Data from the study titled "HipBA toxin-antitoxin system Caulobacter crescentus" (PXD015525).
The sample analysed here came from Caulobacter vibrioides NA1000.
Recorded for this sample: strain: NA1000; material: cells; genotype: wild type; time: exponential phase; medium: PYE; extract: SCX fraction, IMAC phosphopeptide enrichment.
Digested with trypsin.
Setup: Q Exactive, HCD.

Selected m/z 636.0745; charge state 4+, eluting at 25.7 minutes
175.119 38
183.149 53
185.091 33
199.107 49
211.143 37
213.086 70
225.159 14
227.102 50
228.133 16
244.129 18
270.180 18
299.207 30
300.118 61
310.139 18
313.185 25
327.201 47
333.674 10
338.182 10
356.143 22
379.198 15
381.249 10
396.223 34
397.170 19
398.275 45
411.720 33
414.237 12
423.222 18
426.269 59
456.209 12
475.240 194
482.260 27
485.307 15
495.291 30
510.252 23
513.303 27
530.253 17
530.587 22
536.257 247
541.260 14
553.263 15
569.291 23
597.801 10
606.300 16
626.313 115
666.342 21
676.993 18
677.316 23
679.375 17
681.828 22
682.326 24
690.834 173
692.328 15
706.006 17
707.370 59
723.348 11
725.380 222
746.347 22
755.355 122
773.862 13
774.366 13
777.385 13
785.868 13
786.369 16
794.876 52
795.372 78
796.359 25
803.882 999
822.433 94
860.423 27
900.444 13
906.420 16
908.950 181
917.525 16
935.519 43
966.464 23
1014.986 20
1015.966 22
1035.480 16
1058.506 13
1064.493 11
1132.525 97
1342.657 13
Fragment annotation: y1 +R 175.119; y2 +Y 338.182; y3 +H 475.240; y8^2 541.260; y9^2 +L 597.801; y10^2 +G 626.313; y11^2 +E 690.834; y12^2 +E 755.355; y13^2 +P 803.882; y13^3 536.257; y14^2 +L 860.423; y15^2 +P 908.950; y15^3 606.300; y16^2 +D 966.464; y17^2 +P 1014.986; y17^3 676.993; y18^2 +S 1058.506; y18^3 706.006; b3 +VGI 270.180; b4 +G 327.201; b5 +V 426.269; b6 +S 513.303; b8 +PD 725.380; b9 +P 822.433; b10 +L 935.519; y8-NH3 1064.493; y11-H2O^2 681.828; y11-NH3^2 682.326; y12-H2O^2 746.347; y13-H2O^2 794.876; y13-NH3^2 795.372; y15-NH3^2 900.444; b6-H2O 495.291; b8-H2O 707.370; a4 299.207; a5 398.275; a6 485.307; int PL-CO 183.149; int SP 185.091; int PE-CO 199.107; int PL 211.143; int PD 213.086; int PE 227.102; int GIG 228.133; int GVS 244.129; int SPD 300.118; int PDP 310.139; int PEE 356.143; int SPDP 397.170; int PDPL 423.222
Potential peptides:
* VGIGVSPDPLPEEGLFTRSDHYR (prob. 0.99)
Modifications: none
Elemental formula: C113H173N31O36
Theoretical neutral mass: 2540.2660 Da
Error: +1.2 ppm
Bond coverage: 16 of 22
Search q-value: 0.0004
From protein: Aminopeptidase (CCNA_02933, A0A0H3CBT6)
Position in protein: 459-481
Measured neutral mass: 2540.269 Da
Residues whose order the peaks leave open: V1-I3, F16-D20